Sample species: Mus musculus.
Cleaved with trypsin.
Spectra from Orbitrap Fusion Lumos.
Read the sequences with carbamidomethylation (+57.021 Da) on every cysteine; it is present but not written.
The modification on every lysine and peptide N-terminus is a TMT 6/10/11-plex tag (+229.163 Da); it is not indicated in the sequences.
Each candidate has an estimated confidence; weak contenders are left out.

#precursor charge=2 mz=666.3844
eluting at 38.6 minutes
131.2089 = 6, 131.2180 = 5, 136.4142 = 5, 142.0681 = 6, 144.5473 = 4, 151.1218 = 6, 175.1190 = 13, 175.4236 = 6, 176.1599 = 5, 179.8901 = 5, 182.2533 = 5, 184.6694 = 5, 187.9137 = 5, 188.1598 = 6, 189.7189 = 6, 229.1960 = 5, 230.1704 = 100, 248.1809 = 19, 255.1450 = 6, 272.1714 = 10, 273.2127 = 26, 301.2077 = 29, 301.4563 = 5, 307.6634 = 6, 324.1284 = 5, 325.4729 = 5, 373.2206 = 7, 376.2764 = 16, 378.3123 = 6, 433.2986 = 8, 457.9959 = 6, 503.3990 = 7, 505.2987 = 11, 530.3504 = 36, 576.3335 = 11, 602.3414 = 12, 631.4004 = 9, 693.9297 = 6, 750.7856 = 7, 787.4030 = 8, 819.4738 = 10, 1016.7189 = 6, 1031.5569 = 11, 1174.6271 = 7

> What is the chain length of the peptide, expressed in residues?
The peptide has 9 residues.

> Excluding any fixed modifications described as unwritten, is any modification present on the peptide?
No.

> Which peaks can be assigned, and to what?
376.2764 y1 +K, 433.2986 y2 +G, 530.3504 y3 +P, 631.4004 y4 +T, 819.4738 y6 +ST, 1031.5569 y8 +PD, 301.2077 b1 +A, 273.2127 a1, 230.1704 tag ion

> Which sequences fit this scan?
APDSTTPGK
Confidence: 0.99

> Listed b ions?
b1.

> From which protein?
Brefeldin A-inhibited guanine nucleotide-exchange protein 1 (Arfgef1, G3X9K3), residues 116 to 124.